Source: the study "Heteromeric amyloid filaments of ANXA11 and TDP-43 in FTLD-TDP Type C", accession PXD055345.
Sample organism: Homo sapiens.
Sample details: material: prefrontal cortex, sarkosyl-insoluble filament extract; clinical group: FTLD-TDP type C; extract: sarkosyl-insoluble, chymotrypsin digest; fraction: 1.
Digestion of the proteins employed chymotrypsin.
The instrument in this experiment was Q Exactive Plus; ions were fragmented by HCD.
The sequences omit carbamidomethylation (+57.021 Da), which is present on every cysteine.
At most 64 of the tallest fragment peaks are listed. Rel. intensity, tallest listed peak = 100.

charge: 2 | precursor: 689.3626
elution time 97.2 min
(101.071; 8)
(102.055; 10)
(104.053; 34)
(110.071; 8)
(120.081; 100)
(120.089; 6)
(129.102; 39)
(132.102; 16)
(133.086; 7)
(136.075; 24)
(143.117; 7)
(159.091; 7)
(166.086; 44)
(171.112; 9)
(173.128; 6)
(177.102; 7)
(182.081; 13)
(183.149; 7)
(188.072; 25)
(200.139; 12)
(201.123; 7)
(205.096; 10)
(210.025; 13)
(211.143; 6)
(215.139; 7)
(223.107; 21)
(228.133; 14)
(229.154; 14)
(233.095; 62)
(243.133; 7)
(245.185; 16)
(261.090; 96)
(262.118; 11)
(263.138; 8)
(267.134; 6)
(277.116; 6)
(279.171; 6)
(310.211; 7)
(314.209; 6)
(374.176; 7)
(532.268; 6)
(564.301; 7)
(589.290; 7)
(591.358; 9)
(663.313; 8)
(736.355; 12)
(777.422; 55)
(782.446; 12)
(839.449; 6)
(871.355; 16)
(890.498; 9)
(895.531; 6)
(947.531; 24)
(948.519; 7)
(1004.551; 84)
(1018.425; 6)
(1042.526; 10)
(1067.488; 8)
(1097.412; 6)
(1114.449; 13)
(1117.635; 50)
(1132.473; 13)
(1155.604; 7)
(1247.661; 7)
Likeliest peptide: MELGGLGERVLGF 0.99
Molecular formula: C61H100N16O18S; Monoisotopic mass: 1376.7122 Da; Mass error: -1.1 ppm; Residues whose order the peaks leave open: M1-E2, G7-E8, R9-V10
Matched peaks: [(166.086, "y1 +F"), (223.107, "y2 +G"), (591.358, "y5 +RVL"), (777.422, "y7 +GE"), (890.498, "y8 +L"), (947.531, "y9 +G"), (1004.551, "y10 +G"), (1117.635, "y11 +L"), (261.090, "b2 +ME"), (374.176, "b3 +L"), (1042.526, "b10"), (1155.604, "b11 +L"), (205.096, "y2-H2O"), (233.095, "a2"), (143.117, "internal-LG-CO"), (171.112, "internal-LG"), (215.139, "internal-EL-CO"), (228.133, "internal-LGG"), (243.133, "internal-EL"), (102.055, "imm. E"), (104.053, "imm. M"), (120.081, "imm. F")]